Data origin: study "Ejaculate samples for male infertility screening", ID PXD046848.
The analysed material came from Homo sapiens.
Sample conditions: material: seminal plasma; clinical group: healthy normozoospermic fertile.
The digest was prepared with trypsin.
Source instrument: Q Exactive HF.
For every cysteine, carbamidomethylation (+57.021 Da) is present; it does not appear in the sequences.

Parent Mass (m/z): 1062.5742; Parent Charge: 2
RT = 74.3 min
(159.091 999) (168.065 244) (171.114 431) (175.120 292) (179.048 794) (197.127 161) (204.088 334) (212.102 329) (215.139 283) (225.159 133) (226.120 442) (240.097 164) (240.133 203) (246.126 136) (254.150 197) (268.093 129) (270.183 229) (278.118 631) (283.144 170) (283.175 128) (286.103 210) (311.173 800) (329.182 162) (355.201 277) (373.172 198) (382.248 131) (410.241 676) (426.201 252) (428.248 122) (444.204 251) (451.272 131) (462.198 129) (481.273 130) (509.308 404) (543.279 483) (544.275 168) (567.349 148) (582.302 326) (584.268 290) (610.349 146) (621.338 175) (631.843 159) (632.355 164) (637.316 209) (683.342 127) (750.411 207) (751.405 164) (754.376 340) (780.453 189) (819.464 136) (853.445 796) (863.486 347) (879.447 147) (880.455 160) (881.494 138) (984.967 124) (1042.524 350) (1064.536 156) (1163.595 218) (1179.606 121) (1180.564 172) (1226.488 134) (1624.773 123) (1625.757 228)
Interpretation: VAVSADPNVPNVVVTGLTLVC (secure)
Modified residues: only the fixed ones; Bond coverage: 10 of 20; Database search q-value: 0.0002; Neutral mass: 2123.134 Da
Fragment matches: 311.17 (internal-PNV), 853.45 (b9), 179.05 (y1), 410.24 (b5-H2O), 278.12 (y2), 543.28 (b6), 171.11 (b2), 509.31 (internal-PNVVV), 754.38 (b8), 426.20 (internal-DPNV), 270.18 (b3), 1163.60 (b12), 373.17 (internal-VSAD), 621.34 (internal-PNVPNV), 329.18 (internal-AVSA), 1064.54 (b11), 428.25 (b5)